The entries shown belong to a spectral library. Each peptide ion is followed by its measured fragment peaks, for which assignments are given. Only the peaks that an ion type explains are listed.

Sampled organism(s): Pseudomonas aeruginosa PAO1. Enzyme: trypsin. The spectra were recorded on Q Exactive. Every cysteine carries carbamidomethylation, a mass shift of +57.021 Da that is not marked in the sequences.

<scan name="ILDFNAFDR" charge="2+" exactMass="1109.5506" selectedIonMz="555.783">
<mz>86.097 120.081 175.119 199.180 201.123 227.175 229.117 290.144 342.203 420.187 437.215 508.250 605.270 622.294 769.363 867.366 884.390 997.474</mz>
<relInt>100 11 16 50 4 13 4 1 8 3 5 6 1 10 21 2 55 13</relInt>
<label>"imm. L/I" "imm. F" "y1" "a2" "int(LD-CO)" "b2" "int(LD)" "y2" "b3" "y3-NH3" "y3" "y4" "y5-NH3" "y5" "y6" "y7-NH3" "y7" "y8"</label>
</scan>
Estimated probability: 0.99

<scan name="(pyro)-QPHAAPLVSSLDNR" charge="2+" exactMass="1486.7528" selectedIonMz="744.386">
<mz>110.072 175.119 191.082 209.103 280.140 289.162 346.151 389.194 417.187 460.229 488.225 640.339 691.338 790.402 797.435 1000.539 1071.580 1142.624 1199.598</mz>
<relInt>8 4 3 6 3 19 24 15 47 8 58 7 11 8 2 100 23 13 3</relInt>
<label>"imm. H" "y1" "b2-H2O" "int(HA)" "int(HAA)" "y2" "b3" "a4" "b4" "a5" "b5" "y12²⁺" "y6" "y7" "b8" "y9" "y10" "y11" "b12"</label>
</scan>
Estimated probability: 0.99